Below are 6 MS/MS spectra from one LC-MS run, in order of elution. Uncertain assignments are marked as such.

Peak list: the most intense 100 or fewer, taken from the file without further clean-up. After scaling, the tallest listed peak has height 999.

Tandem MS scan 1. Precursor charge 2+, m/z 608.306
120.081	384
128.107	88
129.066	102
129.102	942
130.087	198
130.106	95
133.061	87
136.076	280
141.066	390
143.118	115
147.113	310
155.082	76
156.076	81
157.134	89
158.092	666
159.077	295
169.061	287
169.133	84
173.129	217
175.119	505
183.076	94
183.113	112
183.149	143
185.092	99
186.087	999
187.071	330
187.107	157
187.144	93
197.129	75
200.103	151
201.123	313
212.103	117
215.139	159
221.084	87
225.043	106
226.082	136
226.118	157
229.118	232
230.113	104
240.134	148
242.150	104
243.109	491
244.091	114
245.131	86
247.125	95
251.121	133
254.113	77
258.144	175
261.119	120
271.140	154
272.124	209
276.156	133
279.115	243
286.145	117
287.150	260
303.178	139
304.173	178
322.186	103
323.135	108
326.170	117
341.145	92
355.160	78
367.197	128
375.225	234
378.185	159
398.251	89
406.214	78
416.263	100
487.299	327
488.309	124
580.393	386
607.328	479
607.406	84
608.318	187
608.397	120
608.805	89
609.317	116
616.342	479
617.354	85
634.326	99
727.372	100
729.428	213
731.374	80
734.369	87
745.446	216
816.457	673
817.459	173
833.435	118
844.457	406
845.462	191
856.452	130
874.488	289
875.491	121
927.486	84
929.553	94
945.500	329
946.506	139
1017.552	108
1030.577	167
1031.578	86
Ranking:
1) GEGQPIDIQMK | moderate, 70%
2) another sequence or form | very low, 30%
Identified fragments: y1+ at 147.113, y3+ at 406.214, y5+ at 634.326, y7+ at 844.457, b2+ at 187.071, b3+ at 244.091, y1-H2O+ at 129.102, y1-NH3+ at 130.087, b2-H2O+ at 169.061, b3-H2O+ at 226.082, a2+ at 159.077, y1-H2O+ iso1 at 130.106, y7+ iso1 at 845.462

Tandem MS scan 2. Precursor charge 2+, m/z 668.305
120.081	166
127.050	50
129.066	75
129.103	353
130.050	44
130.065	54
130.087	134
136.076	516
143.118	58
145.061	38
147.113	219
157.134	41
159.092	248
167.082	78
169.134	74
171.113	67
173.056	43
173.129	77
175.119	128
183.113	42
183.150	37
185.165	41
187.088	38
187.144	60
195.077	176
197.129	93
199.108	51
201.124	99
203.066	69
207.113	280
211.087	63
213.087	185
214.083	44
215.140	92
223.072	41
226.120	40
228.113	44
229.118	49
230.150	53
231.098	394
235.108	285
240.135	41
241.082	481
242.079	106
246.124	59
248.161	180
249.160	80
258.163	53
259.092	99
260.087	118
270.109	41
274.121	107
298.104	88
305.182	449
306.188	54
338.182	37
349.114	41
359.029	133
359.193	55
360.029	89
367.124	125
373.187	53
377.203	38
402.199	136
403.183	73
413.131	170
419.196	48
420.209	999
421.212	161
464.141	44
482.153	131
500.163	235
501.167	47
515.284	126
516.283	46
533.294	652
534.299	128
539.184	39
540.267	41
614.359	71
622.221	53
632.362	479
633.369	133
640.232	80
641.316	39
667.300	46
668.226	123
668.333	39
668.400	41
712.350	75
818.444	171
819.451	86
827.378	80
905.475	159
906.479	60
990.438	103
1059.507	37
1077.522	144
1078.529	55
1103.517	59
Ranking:
1) EEGDSWVLN[+0.9840]GTK | very high, 99%
Calculated mass: 1334.5990 Da
Explained intensity: 61%
Bond coverage: 9 of 11
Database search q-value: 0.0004
Identified fragments: y1+ at 147.113, y2+ at 248.161, y3+ at 305.182, y4+ at 420.209, y5+ at 533.294, y6+ at 632.362, y7+ at 818.444, y8+ at 905.475, y10+ at 1077.522, b2+ at 259.092, y1-H2O+ at 129.103, y1-NH3+ at 130.087, y2-H2O+ at 230.150, y4-H2O+ at 402.199, y4-NH3+ at 403.183, y5-H2O+ at 515.284, y10-H2O+ at 1059.507, b2-H2O+ at 241.082, b3-H2O+ at 298.104, b4-H2O+ at 413.131, b5-H2O+ at 500.163, a2+ at 231.098, GD-CO internal at 145.061, GD internal at 173.056, LN[+0.9840]-CO internal at 201.124, DS internal at 203.066, LN[+0.9840] internal at 229.118, GDS-H2O internal at 242.079, SW-CO internal at 246.124, GDS internal at 260.087, SW internal at 274.121, SWV internal at 373.187, imm. W at 159.092, y3+ iso1 at 306.188, y4+ iso1 at 421.212, b5-H2O+ iso1 at 501.167, y5-H2O+ iso1 at 516.283, y5+ iso1 at 534.299, y6+ iso1 at 633.369, y7+ iso1 at 819.451, y8+ iso1 at 906.479, y10+ iso1 at 1078.529

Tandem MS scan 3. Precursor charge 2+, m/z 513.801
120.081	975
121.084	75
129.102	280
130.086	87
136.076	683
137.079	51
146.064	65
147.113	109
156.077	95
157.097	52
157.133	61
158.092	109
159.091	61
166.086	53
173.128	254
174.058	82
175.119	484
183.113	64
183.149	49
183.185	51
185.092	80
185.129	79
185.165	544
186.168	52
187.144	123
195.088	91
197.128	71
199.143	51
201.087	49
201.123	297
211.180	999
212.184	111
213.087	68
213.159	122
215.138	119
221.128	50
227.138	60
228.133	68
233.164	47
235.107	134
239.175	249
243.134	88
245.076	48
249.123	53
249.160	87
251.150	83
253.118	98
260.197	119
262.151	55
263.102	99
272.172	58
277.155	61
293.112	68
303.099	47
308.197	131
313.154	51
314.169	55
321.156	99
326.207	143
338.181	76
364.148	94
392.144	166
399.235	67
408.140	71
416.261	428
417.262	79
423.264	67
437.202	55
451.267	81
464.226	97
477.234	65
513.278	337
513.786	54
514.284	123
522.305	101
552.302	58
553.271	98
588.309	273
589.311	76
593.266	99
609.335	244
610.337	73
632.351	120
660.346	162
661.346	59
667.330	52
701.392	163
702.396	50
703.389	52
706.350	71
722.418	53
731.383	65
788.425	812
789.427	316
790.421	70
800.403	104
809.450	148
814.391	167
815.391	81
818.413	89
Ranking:
1) LASLHSISAK | low, 50%
2) another sequence or form | low, 50%
Identified fragments: y1+ at 147.113, b2+ at 185.129, b5+ at 522.305, b6+ at 609.335, b7+ at 722.418, b8+ at 809.450, y1-H2O+ at 129.102, y1-NH3+ at 130.086, y2-NH3+ at 201.123, a2+ at 157.133, b6+ iso1 at 610.337

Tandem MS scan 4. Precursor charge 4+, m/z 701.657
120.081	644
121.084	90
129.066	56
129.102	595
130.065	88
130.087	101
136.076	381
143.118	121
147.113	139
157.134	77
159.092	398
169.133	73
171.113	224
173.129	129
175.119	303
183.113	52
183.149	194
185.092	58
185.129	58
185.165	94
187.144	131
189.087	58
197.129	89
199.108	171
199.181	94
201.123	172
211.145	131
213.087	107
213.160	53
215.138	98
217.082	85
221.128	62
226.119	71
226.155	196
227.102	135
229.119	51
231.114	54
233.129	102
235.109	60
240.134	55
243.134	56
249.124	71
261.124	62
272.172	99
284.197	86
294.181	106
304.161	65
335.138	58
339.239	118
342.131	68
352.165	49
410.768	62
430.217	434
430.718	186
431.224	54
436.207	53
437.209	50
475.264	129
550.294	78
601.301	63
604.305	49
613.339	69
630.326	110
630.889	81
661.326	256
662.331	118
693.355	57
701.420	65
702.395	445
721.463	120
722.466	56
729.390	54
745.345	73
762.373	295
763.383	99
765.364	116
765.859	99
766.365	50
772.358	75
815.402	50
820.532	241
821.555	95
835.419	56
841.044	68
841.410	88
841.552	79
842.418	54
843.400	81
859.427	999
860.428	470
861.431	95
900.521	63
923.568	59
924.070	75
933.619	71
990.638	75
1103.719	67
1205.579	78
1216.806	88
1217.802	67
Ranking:
1) LPKPTLAVIGLIKPLGSM[+15.9949]VPTGETQAR | very high, 99%
Calculated mass: 2802.6041 Da
Explained intensity: 41%
Bond coverage: 15 of 26
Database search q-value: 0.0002
Identified fragments: y1+ at 175.119, y4+ at 475.264, y5+ at 604.305, y6+ at 661.326, y7+ at 762.373, y8+ at 859.427, y8++ at 430.217, b2+ at 211.145, b3+ at 339.239, b7+ at 721.463, b8+ at 820.532, b8++ at 410.768, b9+ at 933.619, b10+ at 990.638, b11+ at 1103.719, b12+ at 1216.806, b18++ at 923.568, y7-NH3+ at 745.345, y8-H2O+ at 841.410, b17-H2O++ at 841.044, a2+ at 183.149, LAV internal at 284.197, PLGSM[+15.9949]V internal at 601.301, y8++ iso1 at 430.718, y6+ iso1 at 662.331, b7+ iso1 at 722.466, y7+ iso1 at 763.383, b17-H2O++ iso1 at 841.552, y8-H2O+ iso1 at 842.418, y8+ iso1 at 860.428, y8+ iso2 at 861.431, b18++ iso1 at 924.070, b12+ iso1 at 1217.802

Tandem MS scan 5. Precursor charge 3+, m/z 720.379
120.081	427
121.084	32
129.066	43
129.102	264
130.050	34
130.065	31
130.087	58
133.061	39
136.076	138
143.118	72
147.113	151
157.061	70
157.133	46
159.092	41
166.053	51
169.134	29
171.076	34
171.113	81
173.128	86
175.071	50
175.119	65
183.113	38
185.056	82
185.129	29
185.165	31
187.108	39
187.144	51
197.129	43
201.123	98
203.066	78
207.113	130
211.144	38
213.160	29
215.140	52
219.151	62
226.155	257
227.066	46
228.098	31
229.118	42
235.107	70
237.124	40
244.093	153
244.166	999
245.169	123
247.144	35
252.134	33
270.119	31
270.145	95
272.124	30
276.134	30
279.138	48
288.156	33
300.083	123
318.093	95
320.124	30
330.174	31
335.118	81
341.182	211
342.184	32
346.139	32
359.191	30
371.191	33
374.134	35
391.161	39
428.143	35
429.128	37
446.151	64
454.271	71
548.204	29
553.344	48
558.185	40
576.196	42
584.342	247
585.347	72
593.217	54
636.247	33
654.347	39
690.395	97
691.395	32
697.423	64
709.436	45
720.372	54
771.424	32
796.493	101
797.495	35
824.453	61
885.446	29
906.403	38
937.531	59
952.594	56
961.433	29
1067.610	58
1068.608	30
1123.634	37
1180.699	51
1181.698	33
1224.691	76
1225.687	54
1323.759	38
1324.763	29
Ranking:
1) N[+0.9840]SDQFVTSVLDGVVLPKDPK | high, 95%
Calculated mass: 2158.1158 Da
Explained intensity: 66%
Bond coverage: 13 of 19
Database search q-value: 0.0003
Identified fragments: y1+ at 147.113, y2+ at 244.166, y3+ at 359.191, y5+ at 584.342, y6+ at 697.423, y7+ at 796.493, y9+ at 952.594, y10+ at 1067.610, y11+ at 1180.699, b2+ at 203.066, b3+ at 318.093, b4+ at 446.151, b5+ at 593.217, y1-H2O+ at 129.102, y1-NH3+ at 130.087, y2-H2O+ at 226.155, y3-H2O+ at 341.182, b2-H2O+ at 185.056, b3-H2O+ at 300.083, b4-H2O+ at 428.143, b4-NH3+ at 429.128, b5-NH3+ at 576.196, b9-H2O+ at 961.433, a2+ at 175.071, VT-CO internal at 173.128, VT-H2O internal at 183.113, VL-CO internal at 185.165, SV internal at 187.108, VT internal at 201.123, LP internal at 211.144, VL internal at 213.160, FV-CO internal at 219.151, LD internal at 229.118, DQ internal at 244.093, FV internal at 247.144, VTS-H2O internal at 270.145, DGV internal at 272.124, QF internal at 276.134, VTS internal at 288.156, DGVV internal at 371.191, DQF internal at 391.161, imm. F at 120.081, imm. F iso1 at 121.084, y2+ iso1 at 245.169, y3-H2O+ iso1 at 342.184, y5+ iso1 at 585.347, y7+ iso1 at 797.495, y10+ iso1 at 1068.608, y11+ iso1 at 1181.698

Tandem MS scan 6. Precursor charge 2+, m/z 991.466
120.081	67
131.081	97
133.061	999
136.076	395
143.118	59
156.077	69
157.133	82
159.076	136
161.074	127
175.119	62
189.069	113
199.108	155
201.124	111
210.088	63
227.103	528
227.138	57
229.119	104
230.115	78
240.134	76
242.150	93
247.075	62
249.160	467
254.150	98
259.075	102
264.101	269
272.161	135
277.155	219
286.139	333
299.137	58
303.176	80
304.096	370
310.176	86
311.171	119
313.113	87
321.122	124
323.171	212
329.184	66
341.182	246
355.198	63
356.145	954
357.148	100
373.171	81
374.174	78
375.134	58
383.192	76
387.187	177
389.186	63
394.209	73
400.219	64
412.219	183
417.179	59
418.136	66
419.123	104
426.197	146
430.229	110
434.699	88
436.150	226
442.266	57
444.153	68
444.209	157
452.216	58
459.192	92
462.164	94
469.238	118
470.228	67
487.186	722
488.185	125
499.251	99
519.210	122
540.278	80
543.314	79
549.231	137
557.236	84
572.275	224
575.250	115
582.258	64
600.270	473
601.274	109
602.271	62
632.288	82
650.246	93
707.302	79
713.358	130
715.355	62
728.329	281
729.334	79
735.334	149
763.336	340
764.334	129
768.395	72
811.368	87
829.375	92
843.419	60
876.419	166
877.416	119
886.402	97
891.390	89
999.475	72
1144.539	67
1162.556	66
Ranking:
1) IYPEEMIQTGISAIDGMN | very high, 99%
Calculated mass: 1980.9173 Da
Explained intensity: 57%
Bond coverage: 11 of 17
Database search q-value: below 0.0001
Identified fragments: y1+ at 133.061, y2+ at 264.101, y3+ at 321.122, y4+ at 436.150, y5+ at 549.231, y7+ at 707.302, b2+ at 277.155, b5+ at 632.288, b6+ at 763.336, b7+ at 876.419, b10+ at 1162.556, y2-NH3+ at 247.075, y3-NH3+ at 304.096, y4-H2O+ at 418.136, y4-NH3+ at 419.123, b10-H2O+ at 1144.539, a2+ at 249.160, a6+ at 735.334, TGI-H2O internal at 254.150, TGI internal at 272.161, IDG internal at 286.139, GISA internal at 329.184, PEE internal at 356.145, EMI internal at 374.174, SAID internal at 387.187, IQTG internal at 400.219, IDGM internal at 417.179, PEEM internal at 487.186, YPEE internal at 519.210, PEEMI internal at 600.270, PEEMIQ internal at 728.329, imm. Y at 136.076, PEE internal iso1 at 357.148, PEEM internal iso1 at 488.185, PEEMI internal iso1 at 601.274, PEEMIQ internal iso1 at 729.334, b6+ iso1 at 764.334, b7+ iso1 at 877.416

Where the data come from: The origin of the sample is Mus musculus. Experimental condition: material: kidney mitochondrial membranes; genotype: wild type; health: healthy; time: age 4-5 weeks. The proteins had been digested by trypsin. Fragmentation by HCD; spectra measured on Q Exactive HF.